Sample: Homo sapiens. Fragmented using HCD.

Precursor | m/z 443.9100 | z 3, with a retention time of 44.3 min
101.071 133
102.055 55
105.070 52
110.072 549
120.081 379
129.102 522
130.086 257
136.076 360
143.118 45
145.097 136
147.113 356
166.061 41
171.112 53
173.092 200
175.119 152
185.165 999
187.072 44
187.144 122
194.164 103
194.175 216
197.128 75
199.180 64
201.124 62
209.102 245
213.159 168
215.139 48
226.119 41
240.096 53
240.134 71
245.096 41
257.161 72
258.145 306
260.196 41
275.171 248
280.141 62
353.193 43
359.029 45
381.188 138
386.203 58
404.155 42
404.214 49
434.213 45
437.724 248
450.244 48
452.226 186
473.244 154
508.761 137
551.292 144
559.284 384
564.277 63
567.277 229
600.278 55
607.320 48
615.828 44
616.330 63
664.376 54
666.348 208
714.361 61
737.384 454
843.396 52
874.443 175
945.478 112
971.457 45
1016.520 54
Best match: VLTAAHAVYEQK (confidence 99%)
Error: -0.5 ppm
Bonds covered: 11 of 11
Protein: Mannan-binding lectin serine protease 2 (MASP2, O00187)
Position in protein: 478-489
Organism: Homo sapiens
Measured neutral mass: 1328.708 Da
Residues the ladder does not order: none
Identified fragments: [(147.113, "y1"), (275.171, "y2"), (404.214, "y3"), (567.277, "y4"), (666.348, "y5"), (737.384, "y6"), (874.443, "y7"), (437.724, "y7^2+"), (945.478, "y8"), (473.244, "y8^2+"), (1016.520, "y9"), (508.761, "y9^2+"), (559.284, "y10^2+"), (615.828, "y11^2+"), (213.159, "b2"), (664.376, "b7"), (129.102, "y1-18"), (130.086, "y1-17"), (257.161, "y2-18"), (258.145, "y2-17"), (386.203, "y3-18"), (607.320, "y11-17^2+"), (185.165, "a2"), (143.118, "internal-AV-28"), (145.097, "internal-TA-28"), (171.112, "internal-AV"), (173.092, "internal-TA"), (187.144, "internal-LT-28"), (197.128, "internal-LT-18"), (209.102, "internal-AH"), (215.139, "internal-LT"), (280.141, "internal-AAH"), (381.188, "internal-TAAH"), (101.071, "imm. Q"), (102.055, "imm. E"), (110.072, "imm. H"), (136.076, "imm. Y"), (616.330, "y11^2+ iso1")]